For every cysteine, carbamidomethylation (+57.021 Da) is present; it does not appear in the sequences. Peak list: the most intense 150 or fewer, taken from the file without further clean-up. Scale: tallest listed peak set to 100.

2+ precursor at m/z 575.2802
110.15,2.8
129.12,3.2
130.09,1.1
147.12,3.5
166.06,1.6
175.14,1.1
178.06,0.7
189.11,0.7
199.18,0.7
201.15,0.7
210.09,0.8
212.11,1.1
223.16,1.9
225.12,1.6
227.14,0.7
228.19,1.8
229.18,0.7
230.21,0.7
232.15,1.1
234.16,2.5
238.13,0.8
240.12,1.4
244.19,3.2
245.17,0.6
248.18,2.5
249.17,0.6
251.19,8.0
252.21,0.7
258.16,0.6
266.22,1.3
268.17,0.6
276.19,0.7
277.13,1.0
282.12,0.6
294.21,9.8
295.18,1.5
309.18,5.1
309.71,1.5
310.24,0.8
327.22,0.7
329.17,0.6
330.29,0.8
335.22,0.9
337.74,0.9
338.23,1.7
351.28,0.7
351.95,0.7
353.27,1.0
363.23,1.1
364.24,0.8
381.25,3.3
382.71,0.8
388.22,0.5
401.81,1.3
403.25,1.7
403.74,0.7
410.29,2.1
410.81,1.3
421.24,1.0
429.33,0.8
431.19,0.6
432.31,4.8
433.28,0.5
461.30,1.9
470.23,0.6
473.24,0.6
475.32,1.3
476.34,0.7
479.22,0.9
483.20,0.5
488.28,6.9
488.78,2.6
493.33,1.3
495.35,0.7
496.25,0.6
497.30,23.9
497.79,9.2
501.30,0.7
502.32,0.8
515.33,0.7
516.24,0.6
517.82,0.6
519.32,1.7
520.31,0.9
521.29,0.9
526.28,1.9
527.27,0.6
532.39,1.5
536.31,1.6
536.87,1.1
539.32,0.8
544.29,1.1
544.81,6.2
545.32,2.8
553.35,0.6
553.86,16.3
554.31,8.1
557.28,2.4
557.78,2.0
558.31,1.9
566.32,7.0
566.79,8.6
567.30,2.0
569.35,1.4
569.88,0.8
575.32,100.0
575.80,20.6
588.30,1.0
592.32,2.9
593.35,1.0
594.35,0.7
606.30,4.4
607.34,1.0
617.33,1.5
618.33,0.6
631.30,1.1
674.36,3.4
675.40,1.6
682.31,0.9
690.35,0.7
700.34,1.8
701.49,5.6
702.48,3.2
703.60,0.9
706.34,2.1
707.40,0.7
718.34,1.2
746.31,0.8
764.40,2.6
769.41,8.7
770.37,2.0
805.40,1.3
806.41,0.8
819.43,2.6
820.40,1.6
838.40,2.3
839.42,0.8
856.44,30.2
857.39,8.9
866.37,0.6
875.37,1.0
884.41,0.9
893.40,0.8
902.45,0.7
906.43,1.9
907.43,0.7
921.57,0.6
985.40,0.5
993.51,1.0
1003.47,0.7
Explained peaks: 147.12 is y1 | 248.18 is y2 | 335.22 is y3 | 432.31 is y4 | 519.32 is y5 | 606.30 is y6 | 769.41 is y7 | 856.44 is y8 | 993.51 is y9 | 497.30 is y9²⁺ | 294.21 is b2 | 381.25 is b3 | 544.29 is b4 | 631.30 is b5 | 718.34 is b6 | 902.45 is b8 | 1003.47 is b9 | 230.21 is y2-H2O | 501.30 is y5-H2O | 251.19 is y5-H2O²⁺ | 588.30 is y6-H2O | 838.40 is y8-H2O | 488.28 is y9-H2O²⁺ | 276.19 is b2-H2O | 363.23 is b3-H2O | 526.28 is b4-H2O | 700.34 is b6-H2O | 884.41 is b8-H2O | 266.22 is a2 | 353.27 is a3 | 566.32 is parent-H2O²⁺ | 110.15 is imm(H) | 433.28 is y4+i | 527.27 is b4-H2O+i | 607.34 is y6+i | 770.37 is y7+i | 839.42 is y8-H2O+i | 857.39 is y8+i
Plausible peptides:
1. (+43.01)-LHSYSSPSTK - 0.85
Elemental formula: C49H76N14O18
Mass error: -0.3 ppm
Backbone bonds with an ion: 9 of 9
From protein: RNA-binding protein 15 (RBM15, Q96T37)
Species: Homo sapiens
Neutral mass: 1148.546 Da
Order not fixed by the main ion series: none

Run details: The sample derives from Homo sapiens. Protease used: trypsin. The spectra come from Orbitrap Fusion Lumos, and fragmentation was by HCD. The fragment scans are low resolution (about ±0.5 m/z).